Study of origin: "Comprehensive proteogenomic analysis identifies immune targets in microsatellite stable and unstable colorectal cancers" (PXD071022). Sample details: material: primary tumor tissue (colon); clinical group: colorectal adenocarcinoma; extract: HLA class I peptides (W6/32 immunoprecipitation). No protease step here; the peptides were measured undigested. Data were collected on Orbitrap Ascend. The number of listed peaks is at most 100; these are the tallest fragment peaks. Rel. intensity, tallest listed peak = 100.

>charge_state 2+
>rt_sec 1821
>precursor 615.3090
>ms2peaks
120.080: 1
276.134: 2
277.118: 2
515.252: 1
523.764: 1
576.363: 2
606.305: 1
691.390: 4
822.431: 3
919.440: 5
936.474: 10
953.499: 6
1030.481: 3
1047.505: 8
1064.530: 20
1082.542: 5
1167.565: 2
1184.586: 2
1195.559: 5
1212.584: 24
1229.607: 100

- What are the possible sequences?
  1) RKYKDMNQF 99%

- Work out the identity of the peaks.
  576.363 = b4+; 691.390 = b5+ +D; 822.431 = b6+ +M; 936.474 = b7+ +N; 1064.530 = b8+ +Q; 276.134 = y2-H2O+; 277.118 = y2-NH3+; 919.440 = b7-NH3+; 1047.505 = b8-NH3+; 523.764 = b8-H2O++; 606.305 = precursor-H2O++; 1229.607 = precursor+; 120.080 = imm(F)

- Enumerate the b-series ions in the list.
  b4, b5, b6, b7 and b8.

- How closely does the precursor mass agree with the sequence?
  That is an error of +1.0 ppm, since the calculated m/z is 615.3084.

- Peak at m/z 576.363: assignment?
  mz=576.363; ion=b4+; description=the first 4 residues (RKYK), charge 1+